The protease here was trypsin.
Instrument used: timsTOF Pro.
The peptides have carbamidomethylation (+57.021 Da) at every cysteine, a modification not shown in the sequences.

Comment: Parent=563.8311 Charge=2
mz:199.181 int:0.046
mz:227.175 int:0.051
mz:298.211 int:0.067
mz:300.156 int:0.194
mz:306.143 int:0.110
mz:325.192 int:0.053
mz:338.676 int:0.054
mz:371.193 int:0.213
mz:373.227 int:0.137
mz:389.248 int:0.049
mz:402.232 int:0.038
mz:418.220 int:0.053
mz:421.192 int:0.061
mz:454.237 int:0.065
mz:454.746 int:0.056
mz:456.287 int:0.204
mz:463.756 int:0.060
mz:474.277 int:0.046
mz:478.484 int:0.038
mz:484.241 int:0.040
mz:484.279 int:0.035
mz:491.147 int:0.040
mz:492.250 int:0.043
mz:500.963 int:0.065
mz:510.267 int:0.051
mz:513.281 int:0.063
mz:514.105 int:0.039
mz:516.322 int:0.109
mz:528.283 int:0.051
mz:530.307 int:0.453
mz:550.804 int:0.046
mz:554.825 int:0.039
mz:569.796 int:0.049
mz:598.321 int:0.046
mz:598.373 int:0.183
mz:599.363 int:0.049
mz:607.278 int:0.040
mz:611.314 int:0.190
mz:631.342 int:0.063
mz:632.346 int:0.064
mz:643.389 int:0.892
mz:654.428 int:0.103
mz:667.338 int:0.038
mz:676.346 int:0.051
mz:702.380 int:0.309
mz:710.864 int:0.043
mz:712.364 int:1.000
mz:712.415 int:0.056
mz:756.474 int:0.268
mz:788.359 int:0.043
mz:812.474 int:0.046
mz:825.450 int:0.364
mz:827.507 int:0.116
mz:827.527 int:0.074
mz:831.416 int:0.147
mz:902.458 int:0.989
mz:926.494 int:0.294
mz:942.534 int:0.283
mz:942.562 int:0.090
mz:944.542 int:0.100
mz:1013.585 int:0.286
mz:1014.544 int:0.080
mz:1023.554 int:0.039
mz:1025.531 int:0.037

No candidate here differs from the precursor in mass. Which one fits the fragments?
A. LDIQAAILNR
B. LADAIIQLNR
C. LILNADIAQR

(B)

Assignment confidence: 99%
Explained peaks:
  298.211 internal-AII
  300.156 b(3)+
  371.193 b(4)+
  484.279 b(5)+
  513.281 y(4)-NH3+
  530.307 y(4)+
  554.825 p-H2O++
  643.389 y(5)+
  756.474 y(6)+
  827.507 y(7)+
  942.534 y(8)+
  1013.585 y(9)+